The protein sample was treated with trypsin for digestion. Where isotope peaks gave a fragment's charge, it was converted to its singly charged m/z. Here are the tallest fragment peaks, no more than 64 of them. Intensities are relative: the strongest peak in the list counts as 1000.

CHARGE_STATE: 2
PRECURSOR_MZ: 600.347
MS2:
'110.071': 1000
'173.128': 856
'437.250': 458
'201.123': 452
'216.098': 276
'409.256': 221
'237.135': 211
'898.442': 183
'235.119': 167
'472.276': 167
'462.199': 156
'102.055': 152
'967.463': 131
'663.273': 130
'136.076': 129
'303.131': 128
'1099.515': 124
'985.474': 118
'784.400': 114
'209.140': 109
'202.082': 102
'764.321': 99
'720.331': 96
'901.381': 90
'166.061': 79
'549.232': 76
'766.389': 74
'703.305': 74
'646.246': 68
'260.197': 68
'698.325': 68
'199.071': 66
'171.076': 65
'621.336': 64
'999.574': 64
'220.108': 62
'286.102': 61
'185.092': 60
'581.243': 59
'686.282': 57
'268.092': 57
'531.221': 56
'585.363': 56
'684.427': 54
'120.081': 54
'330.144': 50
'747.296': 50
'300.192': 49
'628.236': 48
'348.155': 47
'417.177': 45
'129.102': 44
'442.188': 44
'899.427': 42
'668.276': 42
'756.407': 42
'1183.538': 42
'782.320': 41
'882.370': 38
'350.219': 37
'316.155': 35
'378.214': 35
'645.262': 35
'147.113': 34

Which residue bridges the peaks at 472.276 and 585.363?
Gap of 113.087 observed, consistent with residue mass 113.084 for leucine or isoleucine (L/I).

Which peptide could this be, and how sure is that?
TVDSLVLPDLK, very high, 99%

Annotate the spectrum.
147.113 (y1), 260.197 (y2), 472.276 (y4), 585.363 (y5), 684.427 (y6), 999.574 (y9), 201.123 (b2), 129.102 (y1-18), 173.128 (a2), 300.192 (internal SLV)